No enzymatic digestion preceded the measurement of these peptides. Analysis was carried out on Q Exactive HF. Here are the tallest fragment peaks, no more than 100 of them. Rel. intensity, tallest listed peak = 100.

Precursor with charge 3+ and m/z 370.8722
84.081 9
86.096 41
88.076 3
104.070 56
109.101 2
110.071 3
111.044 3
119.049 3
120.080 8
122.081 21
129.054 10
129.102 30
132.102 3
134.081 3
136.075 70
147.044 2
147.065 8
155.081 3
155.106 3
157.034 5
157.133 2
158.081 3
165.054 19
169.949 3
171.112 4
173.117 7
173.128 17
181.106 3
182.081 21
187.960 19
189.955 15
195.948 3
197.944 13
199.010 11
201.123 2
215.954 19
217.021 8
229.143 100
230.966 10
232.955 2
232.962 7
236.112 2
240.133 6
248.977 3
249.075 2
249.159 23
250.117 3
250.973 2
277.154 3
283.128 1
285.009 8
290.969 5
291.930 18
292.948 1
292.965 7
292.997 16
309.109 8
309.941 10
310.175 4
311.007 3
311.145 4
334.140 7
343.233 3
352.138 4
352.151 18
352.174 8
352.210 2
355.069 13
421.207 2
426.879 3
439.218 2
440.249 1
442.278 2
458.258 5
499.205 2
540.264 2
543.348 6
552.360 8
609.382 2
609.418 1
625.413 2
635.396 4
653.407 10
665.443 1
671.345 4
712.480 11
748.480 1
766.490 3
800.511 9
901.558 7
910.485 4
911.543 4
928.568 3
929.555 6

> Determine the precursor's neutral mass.
In daltons, 1109.595, from (m/z − 1.00728) × 3.

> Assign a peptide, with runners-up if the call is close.
SLKEITEKY, firm, 99%

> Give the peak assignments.
  182.081 y1 +Y
  310.175 y2 +K
  439.218 y3 +E
  540.264 y4 +T
  910.485 y7 +KEI
  201.123 b2 +SL
  458.258 b4 +KE
  421.207 y3-H2O
  440.249 b4-H2O
  173.128 a2
  84.081 imm(K-NH3)
  86.096 imm(L/I)
  136.075 imm(Y)

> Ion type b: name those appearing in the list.
b2 and b4.

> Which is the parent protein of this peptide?
Peroxisomal biogenesis factor 19 (PEX19, P40855, Homo sapiens), residues 191 to 199.

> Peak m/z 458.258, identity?
m/z 458.258 is labelled b4, which refers to the first 4 residues (SLKE), charge 1+.